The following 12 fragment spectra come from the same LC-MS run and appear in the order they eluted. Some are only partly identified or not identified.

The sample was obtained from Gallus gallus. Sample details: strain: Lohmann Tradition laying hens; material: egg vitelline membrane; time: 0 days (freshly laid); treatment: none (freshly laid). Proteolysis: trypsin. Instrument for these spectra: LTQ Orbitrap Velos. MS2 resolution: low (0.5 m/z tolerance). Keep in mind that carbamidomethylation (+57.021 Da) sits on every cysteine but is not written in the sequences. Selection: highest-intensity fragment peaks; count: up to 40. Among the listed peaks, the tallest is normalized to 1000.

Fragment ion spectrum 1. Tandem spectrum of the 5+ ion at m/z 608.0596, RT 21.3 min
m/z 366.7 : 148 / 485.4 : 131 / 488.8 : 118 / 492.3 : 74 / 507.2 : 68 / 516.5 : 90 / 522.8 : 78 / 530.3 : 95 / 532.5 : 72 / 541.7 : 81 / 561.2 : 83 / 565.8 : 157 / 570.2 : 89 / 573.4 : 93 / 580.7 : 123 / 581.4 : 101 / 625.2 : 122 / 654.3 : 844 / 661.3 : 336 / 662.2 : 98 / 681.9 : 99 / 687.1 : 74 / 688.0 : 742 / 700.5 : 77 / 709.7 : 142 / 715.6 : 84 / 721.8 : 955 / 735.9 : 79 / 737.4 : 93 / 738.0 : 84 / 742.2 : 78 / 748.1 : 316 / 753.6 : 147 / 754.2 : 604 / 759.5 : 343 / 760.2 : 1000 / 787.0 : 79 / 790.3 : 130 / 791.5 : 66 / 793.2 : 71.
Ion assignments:
  485.4 y9²⁺
  488.8 b8²⁺
  625.2 y16³⁺
  654.3 y17³⁺
  661.3 b5
  662.2 b5 iso1
  688.0 y18³⁺
  737.4 y13²⁺
  742.2 b6-H2O
  760.2 b6
Proposed peptide: [Gln->pyro-Glu]-QKTCCVDTTSDFHTCQDKGGHCVSPK
Conf.: 90%
Precursor error: -0.5 ppm
Bonds covered: 7 of 25
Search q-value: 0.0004
Measured neutral mass: 3035.262 Da

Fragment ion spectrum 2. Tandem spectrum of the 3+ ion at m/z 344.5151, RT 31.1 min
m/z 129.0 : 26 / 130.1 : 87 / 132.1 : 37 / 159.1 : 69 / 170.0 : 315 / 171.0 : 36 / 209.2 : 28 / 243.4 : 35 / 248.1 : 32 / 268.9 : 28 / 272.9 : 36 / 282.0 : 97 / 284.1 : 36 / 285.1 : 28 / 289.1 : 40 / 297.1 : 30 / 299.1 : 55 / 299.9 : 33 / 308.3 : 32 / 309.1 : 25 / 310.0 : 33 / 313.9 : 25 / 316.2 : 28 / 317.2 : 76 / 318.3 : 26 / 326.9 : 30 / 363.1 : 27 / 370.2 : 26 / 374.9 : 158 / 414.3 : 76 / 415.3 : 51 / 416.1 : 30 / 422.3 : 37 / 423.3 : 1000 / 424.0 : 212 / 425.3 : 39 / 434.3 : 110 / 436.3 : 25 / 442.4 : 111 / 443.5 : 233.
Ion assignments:
  130.1 y1-NH3
  248.1 y2
  282.0 y4²⁺
  284.1 b2
  374.9 y6²⁺
  423.3 y7²⁺
  434.3 y3
  443.5 b7²⁺
Proposed peptide: WPGEKWTK
Conf.: 98%
Precursor error: -0.1 ppm
Bonds covered: 6 of 7
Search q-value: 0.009
Organism: Gallus gallus
Measured neutral mass: 1030.523 Da

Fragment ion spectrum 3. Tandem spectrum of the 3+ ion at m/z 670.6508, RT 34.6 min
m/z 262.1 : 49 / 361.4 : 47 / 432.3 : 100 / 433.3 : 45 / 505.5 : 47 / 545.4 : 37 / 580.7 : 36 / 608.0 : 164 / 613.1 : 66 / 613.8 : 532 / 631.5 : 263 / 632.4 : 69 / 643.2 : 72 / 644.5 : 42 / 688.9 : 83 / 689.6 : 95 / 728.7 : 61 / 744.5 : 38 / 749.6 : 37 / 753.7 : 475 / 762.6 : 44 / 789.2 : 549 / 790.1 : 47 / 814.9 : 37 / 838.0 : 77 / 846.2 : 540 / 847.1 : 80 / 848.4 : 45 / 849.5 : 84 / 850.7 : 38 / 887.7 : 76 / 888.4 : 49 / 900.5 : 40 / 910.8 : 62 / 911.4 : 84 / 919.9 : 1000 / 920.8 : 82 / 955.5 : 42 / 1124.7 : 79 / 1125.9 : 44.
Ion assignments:
  580.7 y9²⁺
  631.5 y5 or y10²⁺
  688.9 y11²⁺
  744.5 y12-H2O²⁺
  753.7 y12²⁺
  789.2 y13²⁺
  846.2 y14²⁺
  919.9 y15²⁺
Proposed peptide: TAFNAEDTREM[Oxidation]PFHVTK
Conf.: 98%
Precursor error: -0.4 ppm
Bonds covered: 6 of 16
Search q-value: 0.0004
Measured neutral mass: 2008.931 Da

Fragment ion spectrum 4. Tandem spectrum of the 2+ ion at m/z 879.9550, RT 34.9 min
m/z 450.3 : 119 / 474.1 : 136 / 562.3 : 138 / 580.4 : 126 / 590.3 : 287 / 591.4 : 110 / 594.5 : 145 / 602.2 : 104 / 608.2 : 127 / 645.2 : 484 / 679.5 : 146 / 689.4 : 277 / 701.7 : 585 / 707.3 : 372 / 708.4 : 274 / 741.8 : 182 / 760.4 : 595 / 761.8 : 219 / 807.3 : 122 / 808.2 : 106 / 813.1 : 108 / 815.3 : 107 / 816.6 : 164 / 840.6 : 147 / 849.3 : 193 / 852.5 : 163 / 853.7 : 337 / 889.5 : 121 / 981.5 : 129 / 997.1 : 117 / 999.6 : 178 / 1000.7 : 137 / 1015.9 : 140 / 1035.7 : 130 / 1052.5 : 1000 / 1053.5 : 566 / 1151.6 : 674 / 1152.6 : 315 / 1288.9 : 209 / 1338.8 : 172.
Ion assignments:
  474.1 y5
  580.4 a5
  590.3 b5-H2O
  591.4 b5-H2O iso1
  602.2 y6
  608.2 b5
  645.2 y12²⁺
  689.4 b6-H2O
  701.7 y13²⁺
  707.3 b6
  760.4 y8
  852.5 b7-H2O
  889.5 y9
  981.5 b8-H2O
  999.6 b8
  1000.7 b8 iso1
  1052.5 y10
  1053.5 y10 iso1
  1151.6 y11
  1152.6 y11 iso1
  1288.9 y12
Proposed peptide: ELDLHVYEGTKAAQGK
Conf.: 99%
Precursor error: +0.4 ppm
Bonds covered: 8 of 15
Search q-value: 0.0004
Organism: Gallus gallus
Measured neutral mass: 1757.895 Da

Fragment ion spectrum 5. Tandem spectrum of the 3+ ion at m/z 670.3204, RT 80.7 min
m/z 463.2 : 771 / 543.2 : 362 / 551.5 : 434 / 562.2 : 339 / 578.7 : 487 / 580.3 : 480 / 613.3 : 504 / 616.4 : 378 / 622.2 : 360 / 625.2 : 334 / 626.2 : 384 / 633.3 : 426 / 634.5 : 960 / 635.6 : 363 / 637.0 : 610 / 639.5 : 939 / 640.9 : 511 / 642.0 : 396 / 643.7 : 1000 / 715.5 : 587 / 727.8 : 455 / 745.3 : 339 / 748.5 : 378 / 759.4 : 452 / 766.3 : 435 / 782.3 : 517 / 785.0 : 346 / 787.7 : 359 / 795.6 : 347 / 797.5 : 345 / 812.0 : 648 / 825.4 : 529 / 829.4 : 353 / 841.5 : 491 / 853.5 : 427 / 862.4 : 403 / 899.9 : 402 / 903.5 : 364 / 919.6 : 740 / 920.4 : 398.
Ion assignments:
  543.2 b12²⁺ or b6
  580.3 y4
  622.2 b14²⁺
  715.5 b16²⁺
  766.3 y6
  841.5 y17²⁺
  853.5 y7
Proposed peptide: EVVGSAEAGVDAASVSEEFR
Conf.: 90%
Precursor error: +0.4 ppm
Bonds covered: 4 of 19
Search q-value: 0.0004
Measured neutral mass: 2007.939 Da

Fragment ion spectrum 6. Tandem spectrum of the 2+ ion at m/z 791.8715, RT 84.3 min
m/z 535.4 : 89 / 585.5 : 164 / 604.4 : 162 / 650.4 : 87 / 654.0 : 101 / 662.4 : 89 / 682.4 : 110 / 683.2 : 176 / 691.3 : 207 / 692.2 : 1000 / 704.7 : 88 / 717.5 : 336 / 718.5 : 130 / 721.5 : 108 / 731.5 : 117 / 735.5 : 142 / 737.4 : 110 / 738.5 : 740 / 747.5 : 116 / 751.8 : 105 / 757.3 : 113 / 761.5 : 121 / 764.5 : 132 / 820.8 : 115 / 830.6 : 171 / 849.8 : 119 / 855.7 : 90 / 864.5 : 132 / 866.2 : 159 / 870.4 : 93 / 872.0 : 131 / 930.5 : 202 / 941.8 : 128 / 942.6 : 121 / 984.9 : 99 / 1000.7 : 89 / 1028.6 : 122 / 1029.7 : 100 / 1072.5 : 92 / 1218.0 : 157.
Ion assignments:
  604.4 y4
  717.5 y5
  718.5 y5 iso1
  735.5 b7-H2O
  830.6 y6
  1000.7 y8
Proposed peptide: TCSSM[Oxidation]GLILENWR
Conf.: 90%
Precursor error: +0.3 ppm
Bonds covered: 4 of 12
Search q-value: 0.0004
Measured neutral mass: 1581.728 Da

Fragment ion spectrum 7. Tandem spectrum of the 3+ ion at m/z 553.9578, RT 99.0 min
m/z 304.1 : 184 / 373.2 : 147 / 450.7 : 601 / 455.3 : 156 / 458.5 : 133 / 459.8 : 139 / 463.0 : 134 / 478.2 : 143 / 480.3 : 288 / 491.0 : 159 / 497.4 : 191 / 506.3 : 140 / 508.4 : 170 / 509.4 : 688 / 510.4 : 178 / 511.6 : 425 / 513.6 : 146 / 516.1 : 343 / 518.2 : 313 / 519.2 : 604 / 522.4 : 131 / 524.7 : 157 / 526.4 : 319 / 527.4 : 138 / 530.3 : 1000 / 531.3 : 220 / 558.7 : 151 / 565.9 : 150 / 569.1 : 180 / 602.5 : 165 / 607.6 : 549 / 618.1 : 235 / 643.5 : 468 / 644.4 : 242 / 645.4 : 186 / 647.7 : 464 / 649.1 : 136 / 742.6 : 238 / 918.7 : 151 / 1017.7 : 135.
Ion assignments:
  458.5 y3
  459.8 y7²⁺
  497.4 y4-H2O
  509.4 b9²⁺ or y8²⁺
  530.3 b5
  531.3 b5 iso1
  565.9 y9²⁺
  643.5 y5
  644.4 y5 iso1
  742.6 b7
  918.7 y7
  1017.7 y8 or b9
Proposed peptide: TQNGEIVQFKGWPR
Conf.: 90%
Precursor error: -0.8 ppm
Bonds covered: 4 of 13
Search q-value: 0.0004
Organism: Gallus gallus
Measured neutral mass: 1658.852 Da

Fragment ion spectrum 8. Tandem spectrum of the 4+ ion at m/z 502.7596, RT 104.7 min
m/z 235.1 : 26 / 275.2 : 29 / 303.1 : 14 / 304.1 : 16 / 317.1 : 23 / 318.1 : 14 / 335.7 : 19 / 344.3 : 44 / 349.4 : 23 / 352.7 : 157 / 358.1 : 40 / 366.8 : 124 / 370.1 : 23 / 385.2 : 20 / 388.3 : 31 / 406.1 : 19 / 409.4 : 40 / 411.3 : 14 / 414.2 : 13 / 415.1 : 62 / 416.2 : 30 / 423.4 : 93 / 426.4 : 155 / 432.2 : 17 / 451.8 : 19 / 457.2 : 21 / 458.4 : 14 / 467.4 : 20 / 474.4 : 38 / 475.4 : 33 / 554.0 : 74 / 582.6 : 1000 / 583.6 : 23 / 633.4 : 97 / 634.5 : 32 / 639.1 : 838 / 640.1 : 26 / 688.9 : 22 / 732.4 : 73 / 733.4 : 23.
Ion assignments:
  235.1 a2
  366.8 b6²⁺
  423.4 b7²⁺
  426.4 y11³⁺
  554.0 y9²⁺
  582.6 y10²⁺
  633.4 b5
  634.5 b5 iso1
  639.1 y11²⁺
  732.4 b6
Proposed peptide: DFKNQVLGMLETAEKER
Conf.: 99%
Precursor error: -0.1 ppm
Bonds covered: 4 of 16
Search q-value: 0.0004
Organism: Gallus gallus
Measured neutral mass: 2007.009 Da

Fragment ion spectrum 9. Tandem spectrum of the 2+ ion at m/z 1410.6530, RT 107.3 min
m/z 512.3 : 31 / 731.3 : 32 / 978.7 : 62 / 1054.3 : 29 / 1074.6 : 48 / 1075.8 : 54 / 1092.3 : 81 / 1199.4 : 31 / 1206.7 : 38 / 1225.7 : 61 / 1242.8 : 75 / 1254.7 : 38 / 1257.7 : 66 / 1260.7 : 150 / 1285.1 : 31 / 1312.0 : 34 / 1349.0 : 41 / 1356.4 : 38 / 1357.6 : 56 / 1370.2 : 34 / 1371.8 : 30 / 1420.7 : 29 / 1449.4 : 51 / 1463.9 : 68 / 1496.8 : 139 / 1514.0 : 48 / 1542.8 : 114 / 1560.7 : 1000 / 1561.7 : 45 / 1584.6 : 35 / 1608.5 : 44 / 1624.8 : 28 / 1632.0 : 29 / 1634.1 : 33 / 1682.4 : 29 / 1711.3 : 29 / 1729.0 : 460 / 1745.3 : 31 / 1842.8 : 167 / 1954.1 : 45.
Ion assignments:
  731.3 b6-H2O
  1074.6 b9-H2O
  1092.3 y19-H2O²⁺ or b9
  1206.7 y10
  1242.8 b11-H2O
  1260.7 b11
  1357.6 b12
  1463.9 y12
  1542.8 y13-H2O
  1560.7 y13
  1561.7 y13 iso1
  1632.0 y14
  1729.0 y15
  1842.8 y16 or b16
  1954.1 y17-NH3
Proposed peptide: EVDYLETQNPAPPCVEVDEVLM[Oxidation]EK
Conf.: 90%
Precursor error: +1.2 ppm
Bonds covered: 5 of 23
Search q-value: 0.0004
Organism: Gallus gallus
Measured neutral mass: 2819.291 Da

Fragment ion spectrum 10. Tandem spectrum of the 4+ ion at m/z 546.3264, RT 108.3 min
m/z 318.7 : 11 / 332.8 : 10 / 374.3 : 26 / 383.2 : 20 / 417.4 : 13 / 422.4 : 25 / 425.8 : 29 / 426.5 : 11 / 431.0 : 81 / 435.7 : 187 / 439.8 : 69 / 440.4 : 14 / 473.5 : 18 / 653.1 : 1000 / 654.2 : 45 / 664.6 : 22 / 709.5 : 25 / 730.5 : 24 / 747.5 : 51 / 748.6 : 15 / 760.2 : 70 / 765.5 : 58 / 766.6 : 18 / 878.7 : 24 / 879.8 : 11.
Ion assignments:
  431.0 b8-H2O²⁺
  435.7 y11³⁺
  439.8 b8²⁺
  653.1 y11²⁺
  664.6 b6
  709.5 y12²⁺
  760.2 y13²⁺
  765.5 b7
  766.6 b7 iso1
  878.7 b8
  879.8 b8 iso1
Proposed peptide: IKLPVITIPEELFLKSEGR
Conf.: 60%
Measured neutral mass: 2181.276 Da

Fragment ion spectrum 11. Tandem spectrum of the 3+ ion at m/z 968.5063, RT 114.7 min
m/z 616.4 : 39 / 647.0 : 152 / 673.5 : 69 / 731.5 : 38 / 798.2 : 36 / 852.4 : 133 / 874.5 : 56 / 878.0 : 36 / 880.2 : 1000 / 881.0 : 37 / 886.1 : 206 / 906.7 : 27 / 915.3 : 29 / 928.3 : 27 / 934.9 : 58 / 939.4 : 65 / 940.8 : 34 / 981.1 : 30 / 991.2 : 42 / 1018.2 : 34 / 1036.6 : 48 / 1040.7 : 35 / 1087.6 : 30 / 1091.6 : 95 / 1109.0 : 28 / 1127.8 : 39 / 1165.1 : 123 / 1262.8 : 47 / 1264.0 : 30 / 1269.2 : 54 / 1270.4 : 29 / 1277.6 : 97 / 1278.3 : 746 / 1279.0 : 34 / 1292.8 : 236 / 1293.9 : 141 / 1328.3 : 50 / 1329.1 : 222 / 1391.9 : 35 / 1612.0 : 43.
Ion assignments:
  616.4 y5
  647.0 y11²⁺
  731.5 y6
  852.4 y22³⁺
  880.2 y23-H2O³⁺
  886.1 y23³⁺
  991.2 y17²⁺
  1036.6 b9
  1040.7 y18²⁺
  1165.1 y20²⁺
  1277.6 y22²⁺
  1292.8 y11
  1293.9 y11 iso1
  1328.3 y23²⁺
  1391.9 y12
  1612.0 b14
Proposed peptide: FTTPEFTVLNSFKVPSYTIDLNEIK
Conf.: 90%
Precursor error: -1.2 ppm
Bonds covered: 10 of 24
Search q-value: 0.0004
Organism: Gallus gallus
Measured neutral mass: 2902.497 Da

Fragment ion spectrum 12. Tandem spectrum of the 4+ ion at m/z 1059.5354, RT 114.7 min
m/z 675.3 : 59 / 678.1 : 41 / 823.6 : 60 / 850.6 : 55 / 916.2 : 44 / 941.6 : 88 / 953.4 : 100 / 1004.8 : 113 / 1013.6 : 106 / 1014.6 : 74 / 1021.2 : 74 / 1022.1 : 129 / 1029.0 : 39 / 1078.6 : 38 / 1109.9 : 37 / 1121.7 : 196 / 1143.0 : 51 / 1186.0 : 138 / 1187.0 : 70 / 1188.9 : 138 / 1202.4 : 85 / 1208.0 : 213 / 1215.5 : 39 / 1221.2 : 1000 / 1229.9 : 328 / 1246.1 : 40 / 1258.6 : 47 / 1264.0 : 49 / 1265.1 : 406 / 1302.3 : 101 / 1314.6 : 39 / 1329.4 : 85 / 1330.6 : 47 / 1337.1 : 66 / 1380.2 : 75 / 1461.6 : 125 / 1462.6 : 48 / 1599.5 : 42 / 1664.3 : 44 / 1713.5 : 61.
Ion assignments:
  678.1 y11²⁺
  850.6 y7
  1013.6 y8
  1014.6 y8 iso1
  1186.0 y20²⁺
  1265.1 y22²⁺
  1314.6 b11
  1329.4 y23²⁺
  1461.6 y25²⁺
  1599.5 y27²⁺
Proposed peptide: GFQIMPHVQYIYTEASESLCGVKLEVNKYQYLITGR
Conf.: 90%
Precursor error: -2.5 ppm
Bonds covered: 8 of 35
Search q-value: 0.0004
Organism: Gallus gallus
Measured neutral mass: 4234.112 Da